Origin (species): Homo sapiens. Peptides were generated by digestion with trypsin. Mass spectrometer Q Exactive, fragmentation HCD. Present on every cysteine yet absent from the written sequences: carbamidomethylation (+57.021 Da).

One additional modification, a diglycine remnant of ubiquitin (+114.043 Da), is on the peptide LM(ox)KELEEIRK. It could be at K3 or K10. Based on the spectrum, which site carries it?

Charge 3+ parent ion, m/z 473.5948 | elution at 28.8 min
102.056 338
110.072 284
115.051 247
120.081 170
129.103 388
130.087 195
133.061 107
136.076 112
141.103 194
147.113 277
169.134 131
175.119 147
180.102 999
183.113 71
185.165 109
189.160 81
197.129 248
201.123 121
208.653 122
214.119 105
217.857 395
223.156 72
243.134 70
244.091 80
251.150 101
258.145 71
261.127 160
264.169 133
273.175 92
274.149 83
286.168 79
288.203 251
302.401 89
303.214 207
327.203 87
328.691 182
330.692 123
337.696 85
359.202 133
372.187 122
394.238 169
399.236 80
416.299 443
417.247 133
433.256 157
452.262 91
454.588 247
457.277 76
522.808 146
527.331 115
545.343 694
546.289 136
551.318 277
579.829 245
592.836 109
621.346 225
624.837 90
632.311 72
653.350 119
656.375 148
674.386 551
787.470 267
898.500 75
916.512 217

Looking at y3 at 416.299, y4 at 545.343 and y5 at 674.386, the match is with K3, not with K10. The modification is placed on K3, which gives LM(ox)K(gg)ELEEIRK.

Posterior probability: 99%
Peak annotations:
147.113	y1
303.214	y2
416.299	y3
208.653	y3++
545.343	y4
273.175	y4++
674.386	y5
337.696	y5++
787.470	y6
394.238	y6++
916.512	y7
579.829	y8++
653.350	y9++
261.127	b2
632.311	b4
129.103	y1-H2O
130.087	y1-NH3
527.331	y4-H2O
264.169	y4-H2O++
656.375	y5-H2O
328.691	y5-H2O++
898.500	y7-H2O
621.346	y9-CH4SO++
197.129	b2-CH4SO
243.134	b3-H2O++
452.262	precursor-CH4SO+++
399.236	int(EIR)
102.056	imm. E